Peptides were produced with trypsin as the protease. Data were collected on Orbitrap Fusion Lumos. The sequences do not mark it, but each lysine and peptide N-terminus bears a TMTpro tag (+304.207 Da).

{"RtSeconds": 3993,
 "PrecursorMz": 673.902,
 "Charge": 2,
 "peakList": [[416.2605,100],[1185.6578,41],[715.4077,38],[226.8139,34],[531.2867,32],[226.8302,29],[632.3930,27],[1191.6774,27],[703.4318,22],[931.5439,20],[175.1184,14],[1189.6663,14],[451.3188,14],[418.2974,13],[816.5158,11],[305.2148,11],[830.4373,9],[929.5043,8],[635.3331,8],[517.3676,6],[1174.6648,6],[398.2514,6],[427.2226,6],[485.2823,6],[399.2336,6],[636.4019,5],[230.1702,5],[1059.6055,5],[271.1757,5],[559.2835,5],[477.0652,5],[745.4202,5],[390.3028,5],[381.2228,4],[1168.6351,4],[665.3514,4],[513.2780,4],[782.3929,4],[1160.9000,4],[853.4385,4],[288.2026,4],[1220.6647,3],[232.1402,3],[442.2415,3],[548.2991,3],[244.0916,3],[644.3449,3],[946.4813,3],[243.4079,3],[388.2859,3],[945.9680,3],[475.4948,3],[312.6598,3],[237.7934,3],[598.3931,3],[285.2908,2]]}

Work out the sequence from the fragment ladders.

Neutral mass 1345.789 Da (precursor m/z 673.902, 2+).

y-ion ladder, read starting at the C-terminus, from H2O plus a proton (19.018):
y1 175.1184: +156.1006 = R
y2 288.2026: +113.0842 = L/I
y3 416.2605: +128.0579 = Q
y4 531.2867: +115.0262 = a mass that would fit D
y6 715.4077: +184.1210 = a gap, perhaps A + L/I
y7 830.4373: +115.0296 = D
y8 929.5043: +99.0670 = V
Difference between MH+ and the last y ion: 417.29 = L/I with the terminal +304.21

The b ions, taken from the N-terminus, build up from a proton (1.007):
b1 418.2974: +417.2901 = L/I with the terminal +304.21
b2 517.3676: +99.0702 = V
b3 632.3930: +115.0254 = D
b4 703.4318: +71.0388 = A
b5 816.5158: +113.0840 = L/I
b6 931.5439: +115.0281 = a mass that would fit D
b7 1059.6055: +128.0616 = Q
Last b -> MH+ - H2O (whole peptide): 269.18 = a gap, perhaps L/I + R

The steps fix LVDAL{115.0281}QLR, where a mass stands for residues that they leave open. L stands for leucine or isoleucine, which have the same mass.

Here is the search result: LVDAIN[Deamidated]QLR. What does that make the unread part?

- N[Deamidated]: calculated 115.027, observed 115.0281
Calculated mass 1345.789 Da; observed 1345.789 Da.

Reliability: near certain, 99%
Peak assignments: 175.1184 = y1; 288.2026 = y2; 416.2605 = y3; 531.2867 = y4; 715.4077 = y6; 830.4373 = y7; 929.5043 = y8; 418.2974 = b1; 517.3676 = b2; 632.3930 = b3; 703.4318 = b4; 816.5158 = b5; 931.5439 = b6; 1059.6055 = b7; 271.1757 = y2-17; 398.2514 = y3-18; 399.2336 = y3-17; 513.2780 = y4-18; 390.3028 = a1; 244.0916 = internal N[Deamidated]Q; 305.2148 = tag ion